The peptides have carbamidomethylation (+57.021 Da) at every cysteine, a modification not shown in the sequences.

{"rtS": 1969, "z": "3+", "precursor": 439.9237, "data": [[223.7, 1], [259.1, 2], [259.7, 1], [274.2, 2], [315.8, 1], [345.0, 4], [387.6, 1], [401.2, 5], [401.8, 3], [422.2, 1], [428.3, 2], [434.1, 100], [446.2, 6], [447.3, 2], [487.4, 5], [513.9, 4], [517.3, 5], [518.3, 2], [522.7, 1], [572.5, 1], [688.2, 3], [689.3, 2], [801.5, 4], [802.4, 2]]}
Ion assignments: 446.2 is y4, 517.3 is y5 +A, 259.1 is y5++, 688.2 is b7, 801.5 is b8 +I, 401.2 is b8++, 487.4 is b10++ +AT, 513.9 is b11-H2O++, 434.1 is precursor-H2O+++, 447.3 is y4 isotope, 518.3 is y5 isotope, 802.4 is b8 isotope
Peptide matches:
  TPGVVYAIATAVR	0.90
Mods: none; Calculated mass: 1316.7452 Da; Error: +3.1 ppm; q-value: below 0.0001

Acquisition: Sample: Eubacterium limosum. Recorded for this sample: strain: ATCC 8486; genome: CP019962.1; material: cells; treatment: gamma-butyrobetaine as growth substrate; dose: 50 mM; medium: defined anaerobic low salt medium. Enzyme: trypsin. What were the spectra measured on? Orbitrap Fusion. MS2 resolution: low (0.5 m/z tolerance).